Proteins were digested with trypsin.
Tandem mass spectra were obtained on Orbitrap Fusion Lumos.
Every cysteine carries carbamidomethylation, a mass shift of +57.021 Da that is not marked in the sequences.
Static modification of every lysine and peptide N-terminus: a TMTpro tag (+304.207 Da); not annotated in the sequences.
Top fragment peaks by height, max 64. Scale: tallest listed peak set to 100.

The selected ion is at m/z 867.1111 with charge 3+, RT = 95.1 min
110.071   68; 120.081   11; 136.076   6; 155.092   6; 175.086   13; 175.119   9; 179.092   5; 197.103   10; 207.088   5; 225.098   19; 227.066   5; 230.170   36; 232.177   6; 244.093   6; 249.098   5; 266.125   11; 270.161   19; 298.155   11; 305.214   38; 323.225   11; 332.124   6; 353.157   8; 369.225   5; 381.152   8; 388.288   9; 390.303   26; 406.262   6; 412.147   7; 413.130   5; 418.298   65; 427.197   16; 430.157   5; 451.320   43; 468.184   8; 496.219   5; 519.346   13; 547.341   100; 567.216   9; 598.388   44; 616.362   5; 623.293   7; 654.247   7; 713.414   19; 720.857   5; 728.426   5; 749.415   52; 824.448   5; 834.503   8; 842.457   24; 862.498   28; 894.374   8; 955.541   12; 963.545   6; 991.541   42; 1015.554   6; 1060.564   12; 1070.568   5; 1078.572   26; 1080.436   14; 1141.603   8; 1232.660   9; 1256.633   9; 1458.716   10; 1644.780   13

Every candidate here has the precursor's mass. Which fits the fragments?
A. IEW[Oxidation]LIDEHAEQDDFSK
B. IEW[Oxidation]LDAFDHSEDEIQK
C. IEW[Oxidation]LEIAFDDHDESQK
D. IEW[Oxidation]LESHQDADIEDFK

Answer: D

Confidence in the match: probable
Assigned peaks: 451.320: y(1), 598.388: y(2), 713.414: y(3), 842.457: y(4), 955.541: y(5), 1070.568: y(6), 1141.603: y(7), 1256.633: y(8), 418.298: b(1), 547.341: b(2), 749.415: b(3), 862.498: b(4), 991.541: b(5), 1078.572: b(6), 1458.716: b(9), 1644.780: b(11), 824.448: y(4)-H2O, 1060.564: b(6)-H2O, 720.857: b(9)-H2O++, 390.303: a(1), 519.346: a(2), 834.503: a(4), 963.545: a(5), 197.103: SH-CO internal, 207.088: SH-H2O internal, 225.098: SH internal, 244.093: QD internal, 266.125: HQ internal, 332.124: EW[Oxidation] internal, 353.157: SHQ internal, 381.152: HQD internal, 430.157: QDAD internal, 468.184: SHQD internal, 110.071: imm. H, 120.081: imm. F, 305.214: cleaved tag